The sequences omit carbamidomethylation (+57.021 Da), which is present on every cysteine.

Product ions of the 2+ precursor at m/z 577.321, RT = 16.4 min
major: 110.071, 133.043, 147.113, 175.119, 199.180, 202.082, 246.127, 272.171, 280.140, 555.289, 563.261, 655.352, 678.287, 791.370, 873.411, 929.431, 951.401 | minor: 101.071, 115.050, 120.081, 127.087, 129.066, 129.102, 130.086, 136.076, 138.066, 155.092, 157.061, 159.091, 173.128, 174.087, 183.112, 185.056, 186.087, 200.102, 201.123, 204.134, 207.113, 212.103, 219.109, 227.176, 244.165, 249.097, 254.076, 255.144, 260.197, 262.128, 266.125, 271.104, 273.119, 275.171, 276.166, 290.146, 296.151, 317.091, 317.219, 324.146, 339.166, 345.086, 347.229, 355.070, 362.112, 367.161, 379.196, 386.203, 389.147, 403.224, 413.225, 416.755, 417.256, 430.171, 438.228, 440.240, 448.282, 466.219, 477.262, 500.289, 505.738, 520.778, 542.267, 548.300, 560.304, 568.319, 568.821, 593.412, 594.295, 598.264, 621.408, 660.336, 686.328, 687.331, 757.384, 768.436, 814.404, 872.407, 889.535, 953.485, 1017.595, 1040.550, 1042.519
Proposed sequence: LSGQLLEHTR - 0.99
Modifications: none
Theoretical neutral mass: 1152.6251 Da
Share of listed intensity explained: 23%
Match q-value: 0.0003
Measured neutral mass: 1152.627 Da
Residues whose order the peaks leave open: G3-Q4
Ions assigned:
y1+ 175.12
y2+ 276.17
y3+ 413.23
y4+ 542.27
y5+ 655.35
y6+ 768.44
y8++ 477.26
y9+ 1040.55
y9++ 520.78
b2+ 201.12
b4+ 386.20
y7-NH3++ 440.24
b2-H2O+ 183.11
a2+ 173.13
p-H2O++ 568.32
int(SGQ) 273.12
Q immonium 101.07
H immonium 110.07
p-H2O++ iso1 568.82
Further peaks fit a co-eluting peptide: HQSQIITSLK [z=2] - y1+ 147.11, y2+ 260.20, b2+ 266.13, y3+ 347.23, b5+ 594.30, y8+ 889.54, y9+ 1017.60

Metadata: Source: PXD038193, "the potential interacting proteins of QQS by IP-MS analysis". Sample species: Arabidopsis thaliana. Sample details: material: anthers; time: flower stage 12-15; genotype: wild type; extract: anti-FLAG immunoprecipitation. Enzyme used for proteolysis: trypsin. The fragmentation method was HCD, and the measurements were made on LTQ.